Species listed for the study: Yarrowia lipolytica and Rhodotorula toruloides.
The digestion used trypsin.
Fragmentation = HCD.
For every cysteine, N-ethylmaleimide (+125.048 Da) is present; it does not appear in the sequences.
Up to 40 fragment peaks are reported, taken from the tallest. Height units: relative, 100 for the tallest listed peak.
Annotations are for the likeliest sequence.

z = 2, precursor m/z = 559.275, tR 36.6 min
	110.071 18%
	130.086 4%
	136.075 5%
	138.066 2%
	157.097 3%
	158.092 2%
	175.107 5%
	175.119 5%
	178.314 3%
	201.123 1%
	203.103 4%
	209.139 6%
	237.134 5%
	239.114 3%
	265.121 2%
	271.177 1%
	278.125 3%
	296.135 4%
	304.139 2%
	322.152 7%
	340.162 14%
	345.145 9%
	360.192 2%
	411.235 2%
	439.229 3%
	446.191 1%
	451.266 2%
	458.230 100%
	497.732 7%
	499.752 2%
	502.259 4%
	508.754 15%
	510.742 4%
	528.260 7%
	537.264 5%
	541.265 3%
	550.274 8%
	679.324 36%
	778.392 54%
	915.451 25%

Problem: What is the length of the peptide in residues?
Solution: Its length is 8 residues.

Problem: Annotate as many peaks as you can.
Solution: y1 +R = 175.119 | y3 +YL = 451.266 | y4 +C = 679.324 | y5 +V = 778.392 | y6 +H = 915.451 | y6²⁺ = 458.230 | y7²⁺ +T = 508.754 | b2 +TT = 203.103 | b3 +H = 340.162 | b4 +V = 439.229 | y1-NH3 = 158.092 | y2-NH3 = 271.177 | y7-H2O²⁺ = 499.752 | b3-H2O = 322.152 | a2 = 175.107 | a4 = 411.235 | prec-H2O²⁺ = 550.274 | int(HV-CO) = 209.139 | int(HV) = 237.134 | int(TH) = 239.114 | immonium H = 110.071 | immonium Y = 136.075

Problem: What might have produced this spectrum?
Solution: TTHVCYLR
Confidence in the match: 0.99

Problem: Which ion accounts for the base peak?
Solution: m/z: 458.230 | Ion: y6²⁺ | Description: the last 6 residues (HVCYLR), charge 2+